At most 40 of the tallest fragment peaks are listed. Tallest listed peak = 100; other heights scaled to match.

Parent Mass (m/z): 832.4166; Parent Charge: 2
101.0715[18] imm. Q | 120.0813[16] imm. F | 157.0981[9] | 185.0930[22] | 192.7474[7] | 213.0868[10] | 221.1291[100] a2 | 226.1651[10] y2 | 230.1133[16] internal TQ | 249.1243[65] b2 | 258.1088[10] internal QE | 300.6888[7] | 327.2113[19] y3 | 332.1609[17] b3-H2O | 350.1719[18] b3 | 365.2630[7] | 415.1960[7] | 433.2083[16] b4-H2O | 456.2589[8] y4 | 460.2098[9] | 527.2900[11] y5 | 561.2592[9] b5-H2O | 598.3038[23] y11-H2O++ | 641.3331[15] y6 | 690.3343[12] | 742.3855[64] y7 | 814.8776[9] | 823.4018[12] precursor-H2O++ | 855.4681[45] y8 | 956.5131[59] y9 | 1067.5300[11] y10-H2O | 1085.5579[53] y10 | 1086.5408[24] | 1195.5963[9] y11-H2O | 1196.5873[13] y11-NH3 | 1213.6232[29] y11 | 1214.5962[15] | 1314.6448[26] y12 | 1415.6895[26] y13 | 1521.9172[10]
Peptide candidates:
#1 TFTTQETITNAETAK[Label:13C(6)15N(2)] | very high, 99%
Calculated mass: 1662.8192 Da | Mass error: -0.3 ppm | Measured neutral mass: 1662.819 Da

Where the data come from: The specimen is from Homo sapiens. Quantitative proteomic characterization of stomach (gastric) cancer cell lines using a SILAC-labelled reference proteome as an internal standard. Several gastric cancer cell lines (SNU-1, SNU-5, SNU-16, MKN-45, MKN-74) were analysed with replicates and peptide fractionation. Experimental condition: strain: SNU-1; material: cells; health: stomach cancer; fraction: fraction 7. The proteins were cleaved with trypsin. Instrument: Q Exactive; fragmentation: HCD.